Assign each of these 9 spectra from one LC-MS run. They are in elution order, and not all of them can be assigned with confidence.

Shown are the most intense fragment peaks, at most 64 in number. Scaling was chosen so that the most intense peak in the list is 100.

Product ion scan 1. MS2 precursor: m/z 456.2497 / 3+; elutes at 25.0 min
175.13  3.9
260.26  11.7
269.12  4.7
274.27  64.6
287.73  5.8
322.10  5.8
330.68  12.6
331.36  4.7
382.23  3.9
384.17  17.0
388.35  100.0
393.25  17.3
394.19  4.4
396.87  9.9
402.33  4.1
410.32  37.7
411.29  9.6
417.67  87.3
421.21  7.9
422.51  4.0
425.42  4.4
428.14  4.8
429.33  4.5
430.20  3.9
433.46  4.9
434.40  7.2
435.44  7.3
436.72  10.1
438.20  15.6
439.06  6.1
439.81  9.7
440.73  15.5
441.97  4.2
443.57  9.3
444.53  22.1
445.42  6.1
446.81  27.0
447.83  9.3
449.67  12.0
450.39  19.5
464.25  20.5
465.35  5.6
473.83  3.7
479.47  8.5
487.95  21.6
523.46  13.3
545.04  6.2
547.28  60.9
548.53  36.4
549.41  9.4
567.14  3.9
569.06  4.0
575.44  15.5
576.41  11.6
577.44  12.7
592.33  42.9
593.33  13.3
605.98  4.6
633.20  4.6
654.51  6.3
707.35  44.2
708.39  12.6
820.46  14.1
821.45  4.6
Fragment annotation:
175.13 y1 +R
322.10 y2 +F
393.25 y3 +A
464.25 y4 +A
592.33 y5 +Q
707.35 y6 +D
820.46 y7 +L
479.47 y8^2+ +H
577.44 y10^2+ +PV
410.32 b3 +[+57.0215]-RPV
547.28 b4 +H
274.27 b4^2+
330.68 b5^2+ +L
388.35 b6^2+ +D
487.95 b8^2+ +QA
523.46 b9^2+ +A
382.23 a3
450.39 precursor-H2O^3+
394.19 y3 isotope
411.29 b3 isotope
465.35 y4 isotope
593.33 y5 isotope
708.39 y6 isotope
821.45 y7 isotope
What it could be:
  [+57.0215]-RPVHLDQAAFR (leaning, 70%)

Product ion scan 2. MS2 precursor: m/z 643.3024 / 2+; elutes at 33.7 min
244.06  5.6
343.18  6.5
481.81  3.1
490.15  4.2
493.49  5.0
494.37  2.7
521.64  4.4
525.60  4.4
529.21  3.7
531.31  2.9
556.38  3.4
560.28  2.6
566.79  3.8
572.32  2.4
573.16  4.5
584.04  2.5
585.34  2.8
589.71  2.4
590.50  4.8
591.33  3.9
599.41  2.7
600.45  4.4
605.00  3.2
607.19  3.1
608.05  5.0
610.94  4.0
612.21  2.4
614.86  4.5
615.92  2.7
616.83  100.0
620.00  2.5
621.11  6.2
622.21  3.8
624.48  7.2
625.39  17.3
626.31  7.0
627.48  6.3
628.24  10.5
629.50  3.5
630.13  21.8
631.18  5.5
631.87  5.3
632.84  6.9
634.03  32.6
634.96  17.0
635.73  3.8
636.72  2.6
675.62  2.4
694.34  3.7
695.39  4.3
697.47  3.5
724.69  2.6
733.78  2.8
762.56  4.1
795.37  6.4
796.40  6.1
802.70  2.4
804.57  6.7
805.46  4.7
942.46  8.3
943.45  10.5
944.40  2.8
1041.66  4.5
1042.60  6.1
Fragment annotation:
531.31 y5
694.34 y6 +Y
795.37 y7 +T
942.46 y8 +F
1041.66 y9 +V
244.06 b2 +DQ
490.15 b4 +VF
634.03 precursor-H2O^2+
What it could be:
  DQVFTYNGANR as its M+1 isotope (confident, 99%)
Chemical formula: C55H81N17O19
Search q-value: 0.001

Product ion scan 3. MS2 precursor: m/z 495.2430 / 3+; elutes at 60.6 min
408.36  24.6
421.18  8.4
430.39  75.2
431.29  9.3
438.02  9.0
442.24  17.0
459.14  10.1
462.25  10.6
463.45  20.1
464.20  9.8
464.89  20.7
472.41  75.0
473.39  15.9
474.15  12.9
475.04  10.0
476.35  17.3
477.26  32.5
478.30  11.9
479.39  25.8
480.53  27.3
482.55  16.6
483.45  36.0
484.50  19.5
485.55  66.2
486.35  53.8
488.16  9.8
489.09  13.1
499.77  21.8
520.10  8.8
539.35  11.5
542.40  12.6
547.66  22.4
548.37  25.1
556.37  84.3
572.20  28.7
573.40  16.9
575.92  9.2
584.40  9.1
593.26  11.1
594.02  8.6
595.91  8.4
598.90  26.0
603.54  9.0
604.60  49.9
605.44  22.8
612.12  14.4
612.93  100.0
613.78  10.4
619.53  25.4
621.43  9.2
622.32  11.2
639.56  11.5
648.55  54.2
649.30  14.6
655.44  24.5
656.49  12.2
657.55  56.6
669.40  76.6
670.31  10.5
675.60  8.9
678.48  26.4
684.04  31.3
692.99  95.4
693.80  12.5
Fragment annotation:
657.55 y11^2+
692.99 y12^2+ +A
556.37 b10^2+
612.93 b11^2+ +I
669.40 b12^2+ +I
What it could be:
  VAQSLC[+57.0215]GEDLIIK plus a calcium ion in place of two protons (+37.947 Da), site not determined (tentative, 40%)

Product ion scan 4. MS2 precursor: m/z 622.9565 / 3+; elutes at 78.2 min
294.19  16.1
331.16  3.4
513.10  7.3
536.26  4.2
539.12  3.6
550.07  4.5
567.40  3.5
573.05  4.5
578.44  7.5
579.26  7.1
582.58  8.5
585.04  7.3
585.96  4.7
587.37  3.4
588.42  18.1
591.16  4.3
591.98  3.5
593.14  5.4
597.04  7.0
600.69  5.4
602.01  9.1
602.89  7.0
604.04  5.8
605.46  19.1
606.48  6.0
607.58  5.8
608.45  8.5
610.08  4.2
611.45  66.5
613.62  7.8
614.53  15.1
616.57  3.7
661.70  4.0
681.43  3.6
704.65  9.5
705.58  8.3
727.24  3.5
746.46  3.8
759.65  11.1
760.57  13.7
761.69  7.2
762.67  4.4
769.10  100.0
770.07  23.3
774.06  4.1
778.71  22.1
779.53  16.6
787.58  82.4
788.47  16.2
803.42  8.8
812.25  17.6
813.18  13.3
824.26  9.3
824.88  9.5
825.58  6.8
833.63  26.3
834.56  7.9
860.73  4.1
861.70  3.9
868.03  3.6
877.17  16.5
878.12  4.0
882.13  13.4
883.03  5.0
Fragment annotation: no assignments
What it could be: no reliable match

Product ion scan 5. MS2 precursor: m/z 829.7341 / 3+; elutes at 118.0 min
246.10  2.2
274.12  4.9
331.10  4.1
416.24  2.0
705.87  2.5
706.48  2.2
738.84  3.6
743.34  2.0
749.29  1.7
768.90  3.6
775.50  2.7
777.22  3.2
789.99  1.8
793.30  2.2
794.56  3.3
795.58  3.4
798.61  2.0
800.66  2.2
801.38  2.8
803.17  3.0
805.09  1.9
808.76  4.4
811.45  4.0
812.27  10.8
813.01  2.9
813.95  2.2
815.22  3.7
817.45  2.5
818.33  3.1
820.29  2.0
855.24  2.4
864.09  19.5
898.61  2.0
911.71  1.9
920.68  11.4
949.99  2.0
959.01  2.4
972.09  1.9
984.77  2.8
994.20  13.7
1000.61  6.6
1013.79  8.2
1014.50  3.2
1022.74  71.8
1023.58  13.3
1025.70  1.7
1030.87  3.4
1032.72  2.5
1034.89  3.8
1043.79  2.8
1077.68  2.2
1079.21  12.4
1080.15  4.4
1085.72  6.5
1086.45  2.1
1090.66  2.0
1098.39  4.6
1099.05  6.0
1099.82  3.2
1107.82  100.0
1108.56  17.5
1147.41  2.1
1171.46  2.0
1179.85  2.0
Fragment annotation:
864.09 y15^2+
920.68 y16^2+ +L
994.20 y17^2+ +F
1022.74 y18^2+ +G
1079.21 y19^2+ +L
1107.82 y20^2+ +G
274.12 b2 +SW
331.10 b3 +G
246.10 a2
1013.79 y18-H2O^2+ or y18-NH3^2+
What it could be:
  SWGLGFLPQASIDLTPQTFNEK, carrying a calcium ion in place of two protons (+37.947 Da) at an undetermined site (tentative, 40%)

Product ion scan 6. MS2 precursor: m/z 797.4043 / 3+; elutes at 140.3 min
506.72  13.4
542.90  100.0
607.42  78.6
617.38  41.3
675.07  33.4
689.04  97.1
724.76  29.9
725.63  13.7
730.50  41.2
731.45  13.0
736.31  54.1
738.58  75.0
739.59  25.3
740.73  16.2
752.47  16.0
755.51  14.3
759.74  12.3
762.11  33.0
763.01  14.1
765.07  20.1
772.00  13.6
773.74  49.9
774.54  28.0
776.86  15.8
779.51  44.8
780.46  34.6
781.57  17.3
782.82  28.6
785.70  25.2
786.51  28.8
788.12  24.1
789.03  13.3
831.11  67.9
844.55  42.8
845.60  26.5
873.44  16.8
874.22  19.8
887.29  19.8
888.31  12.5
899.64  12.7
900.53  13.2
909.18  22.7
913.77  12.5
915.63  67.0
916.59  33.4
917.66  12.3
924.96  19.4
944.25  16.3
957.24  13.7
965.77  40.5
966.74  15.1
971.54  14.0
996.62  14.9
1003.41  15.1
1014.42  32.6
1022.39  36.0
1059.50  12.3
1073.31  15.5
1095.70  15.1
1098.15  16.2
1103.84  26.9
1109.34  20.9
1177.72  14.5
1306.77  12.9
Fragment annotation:
617.38 y5
730.50 y6 +L
844.55 y7 +N
915.63 y8 +A
1177.72 y10 +YV
1306.77 y11 +E
909.18 y15^2+
965.77 y16^2+ +L
1022.39 y17^2+ +L
1103.84 y18^2+ +Y
607.42 b10^2+
689.04 b11^2+ +Y
738.58 b12^2+ +V
773.74 b13^2+ +A
831.11 b14^2+ +N
996.62 y9-H2O
765.07 b13-H2O^2+
731.45 y6 isotope
845.60 y7 isotope
916.59 y8 isotope
What it could be:
  LAYLLQQTDEYVANLTELVR + a potassium ion in place of a proton (+37.956 Da) (site open) (fairly confident, 90%)

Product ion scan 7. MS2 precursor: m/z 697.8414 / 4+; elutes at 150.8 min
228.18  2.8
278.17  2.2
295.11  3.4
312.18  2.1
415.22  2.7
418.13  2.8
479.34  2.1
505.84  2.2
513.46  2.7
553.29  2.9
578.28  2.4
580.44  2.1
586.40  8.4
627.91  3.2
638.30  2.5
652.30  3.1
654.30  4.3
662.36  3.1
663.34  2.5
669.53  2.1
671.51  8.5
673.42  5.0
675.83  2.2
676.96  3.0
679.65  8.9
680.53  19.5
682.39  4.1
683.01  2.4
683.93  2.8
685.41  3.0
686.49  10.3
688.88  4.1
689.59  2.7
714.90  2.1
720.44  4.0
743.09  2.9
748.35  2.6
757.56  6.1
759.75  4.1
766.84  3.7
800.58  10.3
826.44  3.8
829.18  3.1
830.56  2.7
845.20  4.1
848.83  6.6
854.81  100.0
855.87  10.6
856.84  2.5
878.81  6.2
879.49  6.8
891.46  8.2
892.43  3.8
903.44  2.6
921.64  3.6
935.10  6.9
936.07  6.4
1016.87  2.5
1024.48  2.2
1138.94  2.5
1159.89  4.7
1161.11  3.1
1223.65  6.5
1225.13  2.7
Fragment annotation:
513.46 y5
680.53 y12^2+
854.81 y22^3+
228.18 b2 +VQ
714.90 b12^2+
935.10 b16^2+
1223.65 b21^2+
891.46 y23-H2O^3+ or y23-NH3^3+
What it could be:
  VQYTAYEEGVHLVEVLYDEVAVPK + a calcium ion in place of two protons (+37.947 Da) (site open) (tentative, 40%)

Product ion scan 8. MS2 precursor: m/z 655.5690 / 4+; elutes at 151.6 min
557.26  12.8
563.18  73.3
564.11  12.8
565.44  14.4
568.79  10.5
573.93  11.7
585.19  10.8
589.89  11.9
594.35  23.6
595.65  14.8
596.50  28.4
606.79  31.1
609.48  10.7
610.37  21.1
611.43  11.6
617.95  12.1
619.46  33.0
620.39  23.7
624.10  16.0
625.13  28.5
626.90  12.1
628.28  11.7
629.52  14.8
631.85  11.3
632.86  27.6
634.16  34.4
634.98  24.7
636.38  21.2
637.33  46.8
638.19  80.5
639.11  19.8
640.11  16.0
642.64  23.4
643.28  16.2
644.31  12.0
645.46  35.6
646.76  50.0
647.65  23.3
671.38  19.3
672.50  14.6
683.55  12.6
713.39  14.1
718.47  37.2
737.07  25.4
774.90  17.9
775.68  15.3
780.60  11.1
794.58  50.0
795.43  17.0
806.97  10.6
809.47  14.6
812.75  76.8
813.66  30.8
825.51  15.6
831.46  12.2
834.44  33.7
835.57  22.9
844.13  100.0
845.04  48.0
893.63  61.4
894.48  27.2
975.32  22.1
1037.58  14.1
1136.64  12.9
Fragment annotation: no assignments
What it could be: not identified

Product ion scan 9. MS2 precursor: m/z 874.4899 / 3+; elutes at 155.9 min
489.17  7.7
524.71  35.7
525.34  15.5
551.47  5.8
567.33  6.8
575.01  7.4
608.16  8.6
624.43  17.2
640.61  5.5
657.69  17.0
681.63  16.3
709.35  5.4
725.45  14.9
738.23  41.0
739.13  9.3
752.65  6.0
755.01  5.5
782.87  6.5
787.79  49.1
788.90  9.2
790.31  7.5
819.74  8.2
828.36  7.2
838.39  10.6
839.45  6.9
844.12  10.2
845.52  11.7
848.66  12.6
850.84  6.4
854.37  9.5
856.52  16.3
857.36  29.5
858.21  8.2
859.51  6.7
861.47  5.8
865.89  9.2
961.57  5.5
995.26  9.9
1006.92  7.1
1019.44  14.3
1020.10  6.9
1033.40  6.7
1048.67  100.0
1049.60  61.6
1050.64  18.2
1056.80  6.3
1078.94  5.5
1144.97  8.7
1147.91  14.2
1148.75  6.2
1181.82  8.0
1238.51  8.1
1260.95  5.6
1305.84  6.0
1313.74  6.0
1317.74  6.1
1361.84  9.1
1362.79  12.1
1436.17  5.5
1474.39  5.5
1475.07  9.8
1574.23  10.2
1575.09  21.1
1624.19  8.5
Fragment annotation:
567.33 y5
624.43 y6 +G
725.45 y7 +T
838.39 y8 +L
1048.67 y10 +PL
524.71 y10^2+
1260.95 y12 +LV
1317.74 y13 +G
819.74 b7
1361.84 b13
681.63 b13^2+
1475.07 b14 +L
738.23 b14^2+
787.79 b15^2+ +V
1056.80 b21^2+
1238.51 b24^2+ +SLY
1019.44 b20-H2O^2+
1147.91 y11 or b23-H2O^2+
839.45 y8 isotope
1049.60 y10 isotope
What it could be:
  LFPSQFVDVASLGLVPLLTGGSLYK (fairly confident, 90%)
Chemical formula: C125H197N27O34
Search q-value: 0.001

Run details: Sampled organism(s): Rattus norvegicus. The proteins underwent trypsin digestion. Fragmentation by CID; spectra measured on LTQ Orbitrap Elite. Fragment tolerance: 0.5 m/z.